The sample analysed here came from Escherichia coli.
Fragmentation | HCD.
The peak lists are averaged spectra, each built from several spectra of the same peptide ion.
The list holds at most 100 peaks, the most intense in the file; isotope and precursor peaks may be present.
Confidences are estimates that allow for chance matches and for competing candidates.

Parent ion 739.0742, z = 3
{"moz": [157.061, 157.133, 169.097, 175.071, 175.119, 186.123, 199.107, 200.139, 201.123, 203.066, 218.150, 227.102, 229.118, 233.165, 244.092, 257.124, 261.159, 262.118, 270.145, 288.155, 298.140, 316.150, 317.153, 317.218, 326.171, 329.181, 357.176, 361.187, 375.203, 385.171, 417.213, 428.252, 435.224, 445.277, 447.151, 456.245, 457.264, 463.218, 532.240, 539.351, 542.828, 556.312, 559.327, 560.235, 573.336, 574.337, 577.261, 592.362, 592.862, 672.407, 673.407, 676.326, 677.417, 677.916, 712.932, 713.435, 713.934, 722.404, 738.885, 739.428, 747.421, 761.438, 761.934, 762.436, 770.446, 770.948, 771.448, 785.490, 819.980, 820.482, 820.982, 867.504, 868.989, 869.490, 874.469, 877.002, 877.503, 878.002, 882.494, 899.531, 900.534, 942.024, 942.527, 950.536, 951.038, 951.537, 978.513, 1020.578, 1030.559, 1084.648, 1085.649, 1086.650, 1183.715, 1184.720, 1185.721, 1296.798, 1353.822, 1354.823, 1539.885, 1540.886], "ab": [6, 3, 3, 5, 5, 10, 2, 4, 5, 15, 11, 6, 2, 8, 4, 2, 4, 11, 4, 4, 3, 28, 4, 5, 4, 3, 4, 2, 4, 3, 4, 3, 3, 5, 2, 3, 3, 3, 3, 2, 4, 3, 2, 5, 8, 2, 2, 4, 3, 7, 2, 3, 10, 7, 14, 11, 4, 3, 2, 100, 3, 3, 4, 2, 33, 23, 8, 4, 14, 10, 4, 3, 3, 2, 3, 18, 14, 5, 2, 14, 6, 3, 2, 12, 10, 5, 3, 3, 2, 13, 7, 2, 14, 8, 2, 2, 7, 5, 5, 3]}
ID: SDLFNVNAGIVK(cm)NLVQQVAK - confident, 99%
Mods: carboxymethylation on K12
Molecular formula: C98H163N27O31
Theoretical neutral mass: 2214.2008 Da
Explained intensity: 53%
Protein: Malate dehydrogenase (mdh, P61889)
Residues: 88-107
Species: Escherichia coli
Residues whose order the peaks leave open: S1-D2, N7-K12, A19-K20
Annotation:
- 175.071: a2
- 200.139: y2-H2O
- 201.123: y2-NH3
- 203.066: b2
- 218.150: y2
- 229.118: internal-DL
- 233.165: internal-LF-CO
- 257.124: internal-QQ
- 261.159: internal-LF
- 262.118: internal-FN
- 288.155: a3
- 298.140: b3-H2O
- 316.150: b3
- 317.153: b3 isotope
- 317.218: y3
- 361.187: internal-FNV
- 375.203: internal-LFN
- 428.252: y4-NH3
- 435.224: a4
- 445.277: y4
- 463.218: b4
- 556.312: y5-NH3
- 560.235: b5-NH3
- 573.336: y5
- 574.337: y5 isotope
- 577.261: b5
- 672.407: y6
- 673.407: y6 isotope
- 676.326: b6
- 761.934: y14-NH3 2+
- 762.436: y14-NH3 2+ isotope
- 770.446: y14 2+
- 770.948: y14 2+ isotope
- 771.448: y14 2+ 2nd isotope
- 785.490: y7
- 819.980: y15 2+
- 820.482: y15 2+ isotope
- 820.982: y15 2+ 2nd isotope
- 877.002: y16 2+
- 877.503: y16 2+ isotope
- 878.002: y16 2+ 2nd isotope
- 899.531: y8
- 900.534: y8 isotope
- 942.024: y17-NH3 2+
- 942.527: y17-NH3 2+ isotope
- 950.536: y17 2+
- 951.038: y17 2+ isotope
- 951.537: y17 2+ 2nd isotope
- 1539.885: y14
- 1540.886: y14 isotope